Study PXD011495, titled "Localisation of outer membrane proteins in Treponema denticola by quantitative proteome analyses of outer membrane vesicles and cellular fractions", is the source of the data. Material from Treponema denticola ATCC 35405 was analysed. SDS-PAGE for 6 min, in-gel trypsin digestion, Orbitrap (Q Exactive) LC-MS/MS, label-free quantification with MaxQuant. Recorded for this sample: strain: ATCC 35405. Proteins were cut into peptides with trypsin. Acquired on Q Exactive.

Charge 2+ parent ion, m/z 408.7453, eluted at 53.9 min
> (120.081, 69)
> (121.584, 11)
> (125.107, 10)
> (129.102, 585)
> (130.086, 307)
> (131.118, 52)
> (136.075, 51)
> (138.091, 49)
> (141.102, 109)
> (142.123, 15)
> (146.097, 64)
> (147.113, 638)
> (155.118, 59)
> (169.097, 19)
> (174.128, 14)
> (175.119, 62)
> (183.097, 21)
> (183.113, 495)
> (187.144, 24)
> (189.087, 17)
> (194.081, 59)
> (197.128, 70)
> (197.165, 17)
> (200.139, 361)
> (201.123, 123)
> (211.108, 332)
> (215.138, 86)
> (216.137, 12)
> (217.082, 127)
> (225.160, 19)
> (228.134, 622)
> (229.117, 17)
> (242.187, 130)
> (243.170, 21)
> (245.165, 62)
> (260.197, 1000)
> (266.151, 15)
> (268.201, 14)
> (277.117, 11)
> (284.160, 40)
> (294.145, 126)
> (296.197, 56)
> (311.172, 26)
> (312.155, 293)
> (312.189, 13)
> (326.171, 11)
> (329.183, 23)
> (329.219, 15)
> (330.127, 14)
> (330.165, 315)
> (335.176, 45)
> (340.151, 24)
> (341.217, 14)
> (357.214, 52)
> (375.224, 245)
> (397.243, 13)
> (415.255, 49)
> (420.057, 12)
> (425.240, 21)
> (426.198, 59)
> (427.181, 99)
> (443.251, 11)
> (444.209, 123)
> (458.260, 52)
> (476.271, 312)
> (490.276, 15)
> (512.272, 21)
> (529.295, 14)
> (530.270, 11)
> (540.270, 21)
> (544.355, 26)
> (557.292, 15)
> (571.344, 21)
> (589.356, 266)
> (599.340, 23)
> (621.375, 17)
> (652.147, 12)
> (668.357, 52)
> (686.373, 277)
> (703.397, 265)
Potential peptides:
#1 LNLTDLK (confidence 99%)
Chemical formula: C36H65N9O12 | Backbone bonds with an ion: 6 of 6 | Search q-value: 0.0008 | Stretches of unproven order: none
Fragment assignments: y2 at 260.197 | y1 at 147.113 | b2 at 228.134 | y1-H2O at 129.102 | a2 at 200.139 | b2-NH3 at 211.108 | internal-LTD at 330.165 | y4 at 476.271 | y1-NH3 at 130.086 | internal-LTD-H2O at 312.155 | y6-NH3 at 686.373 | y5 at 589.356 | y6 at 703.397 | y3 at 375.224 | y2-H2O at 242.187 | internal-TD at 217.082 | internal-NLTD at 444.209 | internal-DL-CO at 201.123 | internal-LT at 215.138 | internal-LT-H2O at 197.128 | y3-H2O at 357.214 | y4-H2O at 458.260 | internal-NLT-H2O at 311.172 | internal-LT-CO at 187.144 | internal-NLT at 329.183 | y5-H2O at 571.344 | b5-NH3 at 540.270 | y2-NH3 at 243.170 | b4-NH3 at 425.240 | internal-TD-CO at 189.087 | internal-DL at 229.117 | b5 at 557.292 | a5 at 529.295 | b3 at 341.217 | internal-LTDL at 443.251